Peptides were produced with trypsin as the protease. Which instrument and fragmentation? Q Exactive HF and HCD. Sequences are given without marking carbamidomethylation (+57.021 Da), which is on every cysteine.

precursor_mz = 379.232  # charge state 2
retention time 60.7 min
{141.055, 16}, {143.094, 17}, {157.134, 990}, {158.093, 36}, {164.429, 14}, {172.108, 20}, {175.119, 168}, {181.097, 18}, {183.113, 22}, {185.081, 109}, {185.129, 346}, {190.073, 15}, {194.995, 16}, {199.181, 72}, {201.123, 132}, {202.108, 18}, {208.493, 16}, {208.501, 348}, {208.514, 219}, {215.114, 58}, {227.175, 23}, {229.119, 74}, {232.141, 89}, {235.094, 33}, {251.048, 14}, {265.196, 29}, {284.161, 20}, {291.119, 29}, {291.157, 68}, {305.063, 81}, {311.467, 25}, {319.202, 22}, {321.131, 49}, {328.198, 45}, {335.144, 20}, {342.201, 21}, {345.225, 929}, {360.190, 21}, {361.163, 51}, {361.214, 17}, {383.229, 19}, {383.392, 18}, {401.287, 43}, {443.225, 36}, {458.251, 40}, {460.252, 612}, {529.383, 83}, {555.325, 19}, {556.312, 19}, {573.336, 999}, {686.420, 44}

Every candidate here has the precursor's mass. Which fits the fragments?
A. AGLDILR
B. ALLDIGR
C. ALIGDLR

B
Matches (b and y ions) = 3 for A, 7 for B and 5 for C.

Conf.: high
Fragment assignments:
157.134 → a(2)
158.093 → y(1)-NH3
175.119 → y(1)
185.129 → b(2)
199.181 → internal LL-CO
201.123 → internal LD-CO
215.114 → y(2)-NH3
227.175 → internal LL
229.119 → internal LD
232.141 → y(2)
328.198 → y(3)-NH3
342.201 → internal LLD
345.225 → y(3)
443.225 → y(4)-NH3
460.252 → y(4)
555.325 → y(5)-H2O
556.312 → y(5)-NH3
573.336 → y(5)
686.420 → y(6)